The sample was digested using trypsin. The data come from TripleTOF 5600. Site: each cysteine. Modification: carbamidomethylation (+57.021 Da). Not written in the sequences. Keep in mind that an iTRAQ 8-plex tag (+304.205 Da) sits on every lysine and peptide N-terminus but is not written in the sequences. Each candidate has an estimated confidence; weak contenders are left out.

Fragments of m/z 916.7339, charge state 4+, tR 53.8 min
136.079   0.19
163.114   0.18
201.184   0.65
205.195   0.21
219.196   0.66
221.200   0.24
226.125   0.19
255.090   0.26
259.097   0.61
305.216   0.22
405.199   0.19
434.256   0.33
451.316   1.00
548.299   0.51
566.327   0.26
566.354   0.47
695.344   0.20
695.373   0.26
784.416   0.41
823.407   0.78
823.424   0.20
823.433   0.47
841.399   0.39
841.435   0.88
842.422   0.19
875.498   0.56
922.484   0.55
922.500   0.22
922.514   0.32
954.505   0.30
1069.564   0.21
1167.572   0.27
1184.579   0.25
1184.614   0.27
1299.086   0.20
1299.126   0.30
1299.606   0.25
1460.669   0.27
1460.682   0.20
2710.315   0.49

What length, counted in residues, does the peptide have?
23 residues in total.

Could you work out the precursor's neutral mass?
From (m/z − 1.00728) × 4 we get 3662.906 Da.

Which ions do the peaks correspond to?
434.256 (b1), 451.316 (y1), 548.299 (b2), 566.354 (y2), 695.373 (b3), 784.416 (y4), 823.424 (b4), 823.433 (y5-H2O), 841.435 (y5), 922.500 (b5), 954.505 (y6), 1069.564 (b6), 1167.572 (b7-NH3), 1184.579 (b7), 1299.126 (b16++), 1460.682 (b9), 2710.315 (b17)

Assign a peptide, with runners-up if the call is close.
ENFQVFDFELSKEDMELIGSMDK
Confidence: very high

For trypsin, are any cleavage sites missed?
The missed-cleavage count is 1, with no cut after K12.